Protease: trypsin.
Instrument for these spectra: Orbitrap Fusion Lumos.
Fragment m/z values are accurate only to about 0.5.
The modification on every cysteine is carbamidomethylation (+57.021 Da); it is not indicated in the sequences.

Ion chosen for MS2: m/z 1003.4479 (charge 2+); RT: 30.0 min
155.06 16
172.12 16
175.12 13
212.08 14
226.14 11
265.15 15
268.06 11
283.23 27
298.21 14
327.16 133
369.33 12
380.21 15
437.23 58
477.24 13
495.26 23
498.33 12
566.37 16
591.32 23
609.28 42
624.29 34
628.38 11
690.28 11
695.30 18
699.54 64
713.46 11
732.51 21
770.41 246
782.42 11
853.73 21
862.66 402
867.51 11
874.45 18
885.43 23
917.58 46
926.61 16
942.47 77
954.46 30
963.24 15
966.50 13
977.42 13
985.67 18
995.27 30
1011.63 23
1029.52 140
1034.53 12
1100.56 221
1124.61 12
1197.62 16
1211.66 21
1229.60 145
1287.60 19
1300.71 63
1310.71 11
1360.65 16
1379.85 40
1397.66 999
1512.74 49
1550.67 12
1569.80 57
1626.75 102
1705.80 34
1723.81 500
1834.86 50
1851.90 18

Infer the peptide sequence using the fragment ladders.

Precursor m/z = 1003.4479, charge = 2+, neutral mass = 2004.881 Da.

Beginning at water plus a proton (19.018), read the y ions from the C-terminus:
y1 175.12: +156.10 = R
y? 566.37: +391.25 = residues not identified by this step
y? 713.46: +147.09 = F
y? 770.41: +56.95 = G
y? 885.43: +115.02 = D
y? 942.47: +57.04 = G
y? 1029.52: +87.05 = S
y? 1100.56: +71.04 = A
y? 1229.60: +129.04 = E
y? 1300.71: +71.11 = A
y? 1397.66: +96.95 = P
y? 1512.74: +115.08 = D
y? 1626.75: +114.01 = perhaps N, or G + G
y? 1723.81: +97.06 = P
Last y ion to MH+: 282.08 = residues not identified by this step

The b-ion series, read from the N-terminus, with a start of 1.007 (one proton):
b? 283.23: +282.22 = residues not identified by this step
b? 380.21: +96.98 = P
b? 609.28: +229.07 = a gap that fits D + N, or K/Q + T (order open)

From these steps alone: [282.22]P[114.01]DPAEASGDGF[391.25]R.

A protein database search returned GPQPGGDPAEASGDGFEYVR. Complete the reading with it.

Gap 282.22 -> GPQ (282.133)
Gap 114.01 -> GG (114.043)
Gap 391.25 -> EYV (391.174)
The peptide's calculated mass is 2004.881 Da.

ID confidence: high
Annotated peaks: {"175.12": "y1+", "265.15": "b3-H2O+", "283.23": "b3+", "380.21": "b4+", "477.24": "b6-NH3+", "566.37": "y4+", "591.32": "b7-H2O+", "609.28": "b7+", "699.54": "y13++", "713.46": "y5+", "770.41": "y6+", "862.66": "y17++", "885.43": "y7+", "917.58": "y18-H2O++", "942.47": "y8+", "1011.63": "y9-H2O+", "1029.52": "y9+", "1100.56": "y10+", "1211.66": "y11-H2O+", "1229.60": "y11+", "1300.71": "y12+", "1397.66": "y13+", "1512.74": "y14+", "1626.75": "y16+", "1705.80": "y17-H2O+", "1723.81": "y17+", "1834.86": "y18-NH3+"}